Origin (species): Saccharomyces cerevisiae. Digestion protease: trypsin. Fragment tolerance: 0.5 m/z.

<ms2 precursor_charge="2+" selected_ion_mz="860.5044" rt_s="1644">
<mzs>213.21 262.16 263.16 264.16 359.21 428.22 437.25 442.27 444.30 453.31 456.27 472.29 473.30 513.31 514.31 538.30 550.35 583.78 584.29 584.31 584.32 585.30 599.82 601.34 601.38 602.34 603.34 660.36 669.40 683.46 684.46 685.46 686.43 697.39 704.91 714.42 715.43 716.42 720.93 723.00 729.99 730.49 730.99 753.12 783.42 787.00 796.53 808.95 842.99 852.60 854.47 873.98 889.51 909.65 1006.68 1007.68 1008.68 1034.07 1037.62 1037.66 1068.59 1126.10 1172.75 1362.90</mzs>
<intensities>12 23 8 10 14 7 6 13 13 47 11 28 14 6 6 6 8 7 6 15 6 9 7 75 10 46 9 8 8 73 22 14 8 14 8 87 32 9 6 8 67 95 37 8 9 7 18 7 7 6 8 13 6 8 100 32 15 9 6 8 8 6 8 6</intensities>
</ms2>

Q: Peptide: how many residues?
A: The peptide is 16 residues long.

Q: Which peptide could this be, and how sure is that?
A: FNPIELPLLPGGIAIR - 90%

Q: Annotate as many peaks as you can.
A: b2 at 262.16 | b3 or y3 at 359.21 | a4 at 444.30 | b4 or y4 at 472.29 | b5-NH3 at 584.31 | b5 at 601.34 | y7 at 683.46 | y7 M+1 at 684.46 | b6-NH3 at 697.39 | b6 at 714.42 | b6 M+1 at 715.43 | y14++ at 729.99 | a7 at 783.42 | y15++ at 787.00 | y8 at 796.53 | y9 at 909.65 | y10 at 1006.68 | y10 M+1 at 1007.68 | b9 at 1037.66

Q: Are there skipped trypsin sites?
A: None present.

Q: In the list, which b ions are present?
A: b2, b5, b6 and b9.

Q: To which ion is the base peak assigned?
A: That peak, m/z 1006.68, is y10: the last 10 residues (PLLPGGIAIR), charge 1+.